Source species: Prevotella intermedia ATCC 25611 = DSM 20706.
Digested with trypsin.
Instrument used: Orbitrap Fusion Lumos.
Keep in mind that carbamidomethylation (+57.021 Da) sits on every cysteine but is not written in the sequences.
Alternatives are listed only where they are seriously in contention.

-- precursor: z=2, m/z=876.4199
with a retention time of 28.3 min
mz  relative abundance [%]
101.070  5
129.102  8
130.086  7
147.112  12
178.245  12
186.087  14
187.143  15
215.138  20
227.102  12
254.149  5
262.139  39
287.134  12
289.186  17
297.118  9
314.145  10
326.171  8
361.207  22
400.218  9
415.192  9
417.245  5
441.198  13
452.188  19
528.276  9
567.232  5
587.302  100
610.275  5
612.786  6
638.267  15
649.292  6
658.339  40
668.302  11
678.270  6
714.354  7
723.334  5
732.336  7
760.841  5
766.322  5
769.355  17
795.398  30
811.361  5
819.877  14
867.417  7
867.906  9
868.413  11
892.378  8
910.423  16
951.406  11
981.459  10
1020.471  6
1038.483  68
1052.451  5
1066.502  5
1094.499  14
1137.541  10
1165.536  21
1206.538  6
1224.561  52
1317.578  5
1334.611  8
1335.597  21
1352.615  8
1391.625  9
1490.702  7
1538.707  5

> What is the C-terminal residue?
Lysine (K).

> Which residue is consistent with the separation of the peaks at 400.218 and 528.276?
The difference is 128.058, which corresponds to glutamine (Q), residue mass 128.059.

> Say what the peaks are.
y1 147.11 | y2 262.14 | y3 361.21 | y5 587.30 | y6 658.34 | y7 795.40 | y8 910.42 | y9 981.46 | y10 1038.48 | y11 1224.56 | y11^2 612.79 | y12 1352.62 | y14^2 769.36 | y15^2 819.88 | b2 215.14 | b4 400.22 | b5 528.28 | b6 714.35 | b10 1094.50 | b11 1165.54 | b13 1391.63 | b14 1490.70 | y1-H2O 129.10 | y1-NH3 130.09 | y10-H2O 1020.47 | y12-H2O 1334.61 | y12-NH3 1335.60 | y12-NH3^2 668.30 | y13-NH3^2 732.34 | y14-NH3^2 760.84 | y15-NH3^2 811.36 | b3-H2O 254.15 | a2 187.14 | a10 1066.50 | a11 1137.54 | parent-H2O^2 867.42 | parent-NH3^2 867.91 | int. GQ 186.09 | int. PE 227.10 | int. TGQ 287.13 | int. GQQ 314.15 | int. PEV 326.17 | int. TGQQ 415.19 | int. PEVD 441.20 | Q immonium 101.07 | parent-NH3^2 iso1 868.41

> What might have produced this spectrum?
LTGQQWGADHAPEVDK
Est. probability: 99%
Alternatives: nothing close